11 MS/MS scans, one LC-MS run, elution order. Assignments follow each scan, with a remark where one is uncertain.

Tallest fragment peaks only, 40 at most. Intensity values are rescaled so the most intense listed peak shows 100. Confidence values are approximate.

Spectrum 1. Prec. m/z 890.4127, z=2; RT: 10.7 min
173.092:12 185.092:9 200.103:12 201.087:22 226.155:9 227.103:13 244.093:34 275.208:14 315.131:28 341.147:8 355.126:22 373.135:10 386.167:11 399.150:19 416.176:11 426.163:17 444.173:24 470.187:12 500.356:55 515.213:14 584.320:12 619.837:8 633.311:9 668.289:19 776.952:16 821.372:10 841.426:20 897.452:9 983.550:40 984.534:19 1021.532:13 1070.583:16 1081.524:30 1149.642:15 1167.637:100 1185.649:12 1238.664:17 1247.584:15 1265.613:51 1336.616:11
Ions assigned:
y(2): 275.21
y(4): 500.36
y(7): 897.45
y(9): 1081.52
y(11): 1265.61
y(11)^2: 633.31
b(2): 201.09
b(4): 373.14
b(5): 444.17
b(6): 515.21
y(9)-H3PO4: 983.55
y(10)-H3PO4: 1070.58
y(11)-H3PO4: 1167.64
y(11)-H3PO4^2: 584.32
y(12)-H3PO4: 1238.66
y(12)-H3PO4^2: 619.84
b(4)-H2O: 355.13
b(5)-H2O: 426.16
a(2): 173.09
a(5): 416.18
parent-H3PO4^2: 841.43
int(PS): 185.09
int(GAA): 200.10
int(PK): 226.16
int(DGA): 244.09
int(DGAA): 315.13
Candidate peptides:
1. AEDGAAPSPSSET(ph)PKKK - 0.75
2. AEDGAAPSPSS(ph)ETPKKK - 0.20
Source protein: Myristoylated alanine-rich C-kinase substrate (Marcks, P26645)
Neutral mass: 1778.811 Da

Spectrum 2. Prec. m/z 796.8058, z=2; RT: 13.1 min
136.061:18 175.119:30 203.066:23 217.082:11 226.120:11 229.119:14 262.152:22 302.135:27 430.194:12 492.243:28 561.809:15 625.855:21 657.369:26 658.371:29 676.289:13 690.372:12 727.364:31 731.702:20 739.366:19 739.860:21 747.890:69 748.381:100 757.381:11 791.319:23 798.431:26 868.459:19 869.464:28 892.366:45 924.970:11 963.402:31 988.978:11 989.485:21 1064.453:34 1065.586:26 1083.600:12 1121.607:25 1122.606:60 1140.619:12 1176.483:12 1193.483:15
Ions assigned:
y(1): 175.12
y(2): 262.15
y(4): 492.24
b(2): 203.07
b(3): 302.14
y(6)-H3PO4: 676.29
y(7)-H3PO4: 791.32
y(8)-H3PO4: 892.37
y(9)-H3PO4: 963.40
y(10)-H3PO4: 1064.45
y(11)-H3PO4: 1193.48
Candidate peptides:
1. SDVETATDS(ph)DTESR - 0.98
PTMs: phosphorylation on S9
Intensity explained: 29%
Cleavages seen: 5 of 13
Source protein: Disks large-associated protein 2 (Dlgap2, Q8BJ42)
Neutral mass: 1591.597 Da
Residues whose order the peaks leave open: S1-D2, E4-D10, T11-E12

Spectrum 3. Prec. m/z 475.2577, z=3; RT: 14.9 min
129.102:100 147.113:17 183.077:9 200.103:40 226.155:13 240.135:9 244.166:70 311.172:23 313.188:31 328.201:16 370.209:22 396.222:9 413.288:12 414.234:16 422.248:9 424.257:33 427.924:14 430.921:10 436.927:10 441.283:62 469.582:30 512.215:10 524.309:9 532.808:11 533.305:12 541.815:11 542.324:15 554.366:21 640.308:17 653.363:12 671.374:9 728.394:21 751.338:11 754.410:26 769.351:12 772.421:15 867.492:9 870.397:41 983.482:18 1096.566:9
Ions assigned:
y(1): 147.11
y(2): 244.17
y(4): 512.22
y(5): 640.31
y(6): 769.35
y(7): 870.40
y(8): 983.48
y(9): 1096.57
b(3): 328.20
b(4): 441.28
b(5): 554.37
y(1)-H2O: 129.10
y(2)-H2O: 226.16
y(3)-H3PO4: 313.19
y(4)-H3PO4: 414.23
y(6)-H3PO4: 671.37
y(6)-H2O: 751.34
y(7)-H3PO4: 772.42
b(3)-NH3: 311.17
b(4)-NH3: 424.26
b(10)-H3PO4^2: 541.82
a(4): 413.29
parent-NH3^3: 469.58
int(AQ): 200.10
Candidate peptides:
1. KAQIITEKTS(ph)PK - 0.98
PTMs: phosphorylation on S10
Intensity explained: 75%
Cleavages seen: 8 of 11
Source protein: Reticulon-4 (Rtn4, Q99P72)
Neutral mass: 1422.751 Da
Residues whose order the peaks leave open: K1-Q3, T9-S10

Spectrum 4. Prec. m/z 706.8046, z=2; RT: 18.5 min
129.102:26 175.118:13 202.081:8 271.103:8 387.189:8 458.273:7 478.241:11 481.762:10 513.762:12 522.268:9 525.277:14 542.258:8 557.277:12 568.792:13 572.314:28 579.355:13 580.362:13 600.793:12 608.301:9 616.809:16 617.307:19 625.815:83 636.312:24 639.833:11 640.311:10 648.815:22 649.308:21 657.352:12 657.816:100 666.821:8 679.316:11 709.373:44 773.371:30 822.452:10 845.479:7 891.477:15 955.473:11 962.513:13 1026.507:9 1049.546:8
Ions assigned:
y(1): 175.12
y(4): 522.27
y(5): 636.31
y(6): 773.37
y(6)^2: 387.19
b(3): 202.08
y(4)-CH4SO: 458.27
y(5)-CH4SO: 572.31
y(6)-CH4SO: 709.37
y(7)-CH4SO: 822.45
y(8)-H3PO4: 955.47
y(8)-H3PO4^2: 478.24
y(9)-H3PO4: 1026.51
y(9)-H3PO4^2: 513.76
y(10)-H3PO4^2: 557.28
y(11)-H3PO4^2: 600.79
b(4)-H2O: 271.10
b(7)-H3PO4: 542.26
b(8)-H3PO4: 679.32
parent-H3PO4^2: 657.82
Candidate peptides:
1. GGSSAS(ph)LHNSLM(ox)R - 0.99
PTMs: phosphorylation on S6 and oxidation on M12
Intensity explained: 52%
Cleavages seen: 5 of 12
Source protein: Sodium/potassium/calcium exchanger 2 (Slc24a2, Q8BUN9)
Neutral mass: 1411.595 Da
Residues whose order the peaks leave open: G1-S3, S4-L7, S10-M12

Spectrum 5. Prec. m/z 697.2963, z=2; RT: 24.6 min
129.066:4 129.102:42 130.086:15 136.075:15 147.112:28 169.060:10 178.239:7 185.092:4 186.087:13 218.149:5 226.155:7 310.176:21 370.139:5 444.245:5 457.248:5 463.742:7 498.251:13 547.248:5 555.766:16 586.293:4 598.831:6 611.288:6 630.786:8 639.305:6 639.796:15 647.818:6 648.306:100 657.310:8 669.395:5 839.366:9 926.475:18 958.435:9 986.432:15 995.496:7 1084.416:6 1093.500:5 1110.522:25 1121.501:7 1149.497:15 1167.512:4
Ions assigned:
y(1): 147.11
y(2): 310.18
y(3): 457.25
y(4): 586.29
y(7): 926.48
y(7)^2: 463.74
y(8)^2: 547.25
b(2): 186.09
b(9): 1084.42
y(1)-H2O: 129.10
y(1)-NH3: 130.09
y(8)-H3PO4: 995.50
y(8)-H3PO4^2: 498.25
y(9)-H3PO4: 1110.52
y(9)-H3PO4^2: 555.77
b(2)-NH3: 169.06
b(4)-H3PO4: 370.14
b(8)-H3PO4: 839.37
b(9)-H3PO4: 986.43
b(10)-H3PO4: 1149.50
parent-H3PO4^2: 648.31
int(PS): 185.09
imm. Y: 136.08
Candidate peptides:
1. GQDS(ph)PSREFYK - 0.99
PTMs: phosphorylation on S4
Intensity explained: 78%
Cleavages seen: 7 of 10
Source protein: Protocadherin gamma-C5 (Pcdhgc5, Q91XW9)
Neutral mass: 1392.578 Da
Residues whose order the peaks leave open: G1-Q2, P5-R7

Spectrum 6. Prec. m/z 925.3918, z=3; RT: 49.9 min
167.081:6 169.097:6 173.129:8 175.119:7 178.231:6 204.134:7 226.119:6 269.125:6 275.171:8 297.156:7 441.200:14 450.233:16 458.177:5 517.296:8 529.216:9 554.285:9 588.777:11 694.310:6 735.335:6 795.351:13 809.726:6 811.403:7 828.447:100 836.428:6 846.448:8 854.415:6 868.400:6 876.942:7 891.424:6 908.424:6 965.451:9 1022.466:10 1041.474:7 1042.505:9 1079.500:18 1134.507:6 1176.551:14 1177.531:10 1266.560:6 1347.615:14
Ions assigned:
y(1): 175.12
y(4): 450.23
y(6): 694.31
y(7): 795.35
y(8): 908.42
y(9): 965.45
y(10): 1022.47
y(11): 1079.50
y(12): 1176.55
y(12)^2: 588.78
y(15): 1347.62
int(GGGP): 269.13
Candidate peptides:
1. S(ph)LSC(cam)HSVGSMDSVGGGPGGGLTEDSSTR - 0.30
2. SLSC(cam)HS(ph)VGSMDSVGGGPGGGLTEDSSTR - 0.25
3. SLS(ph)C(cam)HSVGSMDSVGGGPGGGLTEDSSTR - 0.15
4. SLSC(cam)HSVGS(ph)MDSVGGGPGGGLTEDSSTR - 0.10
Neutral mass: 2773.154 Da

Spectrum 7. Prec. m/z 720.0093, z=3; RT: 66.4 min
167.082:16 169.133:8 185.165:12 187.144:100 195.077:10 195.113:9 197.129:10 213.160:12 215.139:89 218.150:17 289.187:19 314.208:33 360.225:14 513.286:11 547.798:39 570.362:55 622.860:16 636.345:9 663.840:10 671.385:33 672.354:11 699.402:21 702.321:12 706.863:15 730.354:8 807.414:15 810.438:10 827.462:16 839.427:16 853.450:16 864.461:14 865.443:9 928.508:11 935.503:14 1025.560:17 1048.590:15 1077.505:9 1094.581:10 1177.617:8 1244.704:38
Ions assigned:
y(2): 218.15
y(3): 289.19
y(4): 360.23
y(6): 570.36
y(7): 699.40
y(8): 827.46
y(9): 928.51
y(10): 1025.56
y(10)^2: 513.29
b(2): 215.14
b(3): 314.21
y(8)-NH3: 810.44
y(11)-H3PO4: 1094.58
y(11)-H3PO4^2: 547.80
b(2)-H2O: 197.13
a(2): 187.14
int(LV-CO): 185.17
int(LV): 213.16
Candidate peptides:
1. TLVLSSS(ph)PTS(ph)PTQEPLAAAK - 0.75
2. TLVLSS(ph)SPTS(ph)PTQEPLAAAK - 0.10
3. TLVLS(ph)SSPTS(ph)PTQEPLAAAK - 0.05
Source protein: Rab-3A-interacting protein (Rab3ip, Q68EF0)
Neutral mass: 2157.006 Da

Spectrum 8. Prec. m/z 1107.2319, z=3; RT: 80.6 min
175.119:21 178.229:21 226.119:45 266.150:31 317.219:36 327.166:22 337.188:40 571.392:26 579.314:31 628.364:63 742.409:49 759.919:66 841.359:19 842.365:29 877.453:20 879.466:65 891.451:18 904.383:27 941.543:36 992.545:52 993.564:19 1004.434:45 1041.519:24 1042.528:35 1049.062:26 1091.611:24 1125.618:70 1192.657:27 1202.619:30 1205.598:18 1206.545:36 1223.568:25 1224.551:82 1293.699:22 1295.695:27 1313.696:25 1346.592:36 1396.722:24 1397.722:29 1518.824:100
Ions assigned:
y(3): 317.22
y(6): 628.36
y(7): 742.41
y(8): 879.47
y(9): 992.55
y(10): 1091.61
y(11): 1192.66
y(12): 1293.70
y(14): 1518.82
y(14)^2: 759.92
y(20)^2: 1049.06
b(12): 1223.57
b(12)-NH3: 1206.55
int(PQ): 226.12
int(PPA): 266.15
int(PQT): 327.17
int(PPAA): 337.19
int(PPAALE): 579.31
Candidate peptides:
1. NSS(ph)AITSPKGSLPPAALEPQTTVIHNPVDGIK - 0.35
2. NSSAITS(ph)PKGSLPPAALEPQTTVIHNPVDGIK - 0.30
3. NS(ph)SAITSPKGSLPPAALEPQTTVIHNPVDGIK - 0.10
4. NSSAIT(ph)SPKGSLPPAALEPQTTVIHNPVDGIK - 0.10
Source protein: Calcium/calmodulin-dependent protein kinase type II subunit beta (Camk2b, P28652)
Neutral mass: 3318.674 Da

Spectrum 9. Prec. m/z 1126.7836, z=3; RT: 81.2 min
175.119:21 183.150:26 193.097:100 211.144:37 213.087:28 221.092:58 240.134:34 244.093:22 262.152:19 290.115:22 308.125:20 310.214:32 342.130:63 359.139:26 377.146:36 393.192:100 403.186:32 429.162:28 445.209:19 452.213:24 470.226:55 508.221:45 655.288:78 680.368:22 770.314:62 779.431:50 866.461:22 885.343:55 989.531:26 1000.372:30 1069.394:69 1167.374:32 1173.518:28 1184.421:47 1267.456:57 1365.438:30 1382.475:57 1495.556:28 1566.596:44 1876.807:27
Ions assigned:
y(1): 175.12
y(2): 262.15
y(3): 393.19
y(4): 508.22
y(5): 655.29
y(6): 770.31
y(7): 885.34
y(8): 1000.37
y(9): 1167.37
b(2): 221.09
b(3): 308.13
y(9)-H3PO4: 1069.39
y(10)-H3PO4: 1184.42
y(11)-H3PO4: 1365.44
b(3)-H2O: 290.12
b(4)-H2O: 377.15
a(2): 193.10
int(PL-CO): 183.15
int(PL): 211.14
int(PD): 213.09
int(DQ): 244.09
int(PLV): 310.21
int(PDE): 342.13
int(SSLD): 403.19
int(SPDE): 429.16
int(PDEK): 470.23
Candidate peptides:
1. GYSSLDQSPDEKPLVALDT(ph)DS(ph)DDDFDMSR - 0.60
2. GYSSLDQS(ph)PDEKPLVALDTDS(ph)DDDFDMSR - 0.30
Source protein: Protein FAM219A (Fam219a, Q9D772)
Neutral mass: 3377.329 Da

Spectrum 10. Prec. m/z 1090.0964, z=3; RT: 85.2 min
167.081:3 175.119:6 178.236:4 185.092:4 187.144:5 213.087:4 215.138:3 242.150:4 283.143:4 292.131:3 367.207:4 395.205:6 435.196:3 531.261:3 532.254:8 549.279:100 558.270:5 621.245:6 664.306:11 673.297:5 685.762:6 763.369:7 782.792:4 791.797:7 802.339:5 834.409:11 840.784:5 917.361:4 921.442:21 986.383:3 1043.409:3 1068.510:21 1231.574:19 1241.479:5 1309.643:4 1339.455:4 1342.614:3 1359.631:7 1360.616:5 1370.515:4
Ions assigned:
y(1): 175.12
y(4): 549.28
y(5): 664.31
y(6): 763.37
y(7): 834.41
y(8): 921.44
y(9): 1068.51
y(10): 1231.57
y(11): 1359.63
b(4): 395.21
b(5): 558.27
b(6): 673.30
b(7): 802.34
b(8): 917.36
y(3)-NH3: 435.20
y(4)-NH3: 532.25
y(11)-NH3: 1342.61
b(9)-H3PO4: 986.38
b(10)-H3PO4: 1043.41
b(12)-H3PO4: 1339.46
a(4): 367.21
int(DP-CO): 185.09
int(TL-CO): 187.14
int(DP): 213.09
int(TL): 215.14
int(LQ): 242.15
int(QY): 292.13
Candidate peptides:
1. SAVHYDEDS(ph)GS(ph)EEETLQYFSAVDPNYR - 0.80
2. SAVHYDEDS(ph)GSEEET(ph)LQYFSAVDPNYR - 0.10
Source protein: Autophagy-related protein 2 homolog B (Atg2b, Q80XK6)
Neutral mass: 3267.267 Da

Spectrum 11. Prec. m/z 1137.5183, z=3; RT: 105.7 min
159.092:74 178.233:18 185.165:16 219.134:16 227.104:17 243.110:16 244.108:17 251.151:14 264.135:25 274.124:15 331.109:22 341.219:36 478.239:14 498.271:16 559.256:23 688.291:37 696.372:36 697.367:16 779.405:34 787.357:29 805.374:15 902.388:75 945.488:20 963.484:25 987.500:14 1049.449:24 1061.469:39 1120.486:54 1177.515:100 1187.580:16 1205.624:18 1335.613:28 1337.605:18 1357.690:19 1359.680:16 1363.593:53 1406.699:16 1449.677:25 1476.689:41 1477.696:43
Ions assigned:
y(2): 219.13
y(5): 498.27
y(7): 696.37
y(10): 1061.47
b(5): 559.26
b(6): 688.29
b(7): 787.36
b(8): 902.39
b(9): 1049.45
b(10): 1120.49
b(11): 1177.52
b(12): 1363.59
b(13): 1476.69
y(8)-H3PO4: 779.41
y(10)-H3PO4: 963.48
y(28)-H3PO4^2: 1477.70
int(NQ): 243.11
int(GW): 244.11
int(LC(cam)): 274.12
int(PTHAA): 478.24
imm. W: 159.09
Candidate peptides:
1. RSDAEEVDFAGWLC(cam)STIGLNQPST(ph)PTHAASI - 0.95
PTMs: carbamidomethylation on C14 and phosphorylation on T24
Intensity explained: 68%
Cleavages seen: 13 of 30
Source protein: Dual specificity mitogen-activated protein kinase kinase 1 (Map2k1, P31938)
Neutral mass: 3409.533 Da
Residues whose order the peaks leave open: R1-E5, C14-Q21, P22-T24, P25-T26, H27-A29, S30-I31

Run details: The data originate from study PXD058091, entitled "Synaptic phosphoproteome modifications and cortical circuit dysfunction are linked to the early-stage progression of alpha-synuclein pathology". Sample organism: Mus musculus. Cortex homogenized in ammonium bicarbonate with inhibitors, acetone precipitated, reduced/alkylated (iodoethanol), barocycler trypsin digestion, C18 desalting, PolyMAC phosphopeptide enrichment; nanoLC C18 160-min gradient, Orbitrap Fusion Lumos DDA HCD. Sample details: strain: C57; material: sensorimotor cortex homogenate; treatment: monomeric alpha-synuclein (control); time: 3 months post-injection; extract: phosphopeptide enrichment (PolyMAC). Protein digestion was performed with trypsin. Acquisition details: instrument Orbitrap Fusion Lumos, fragmentation HCD.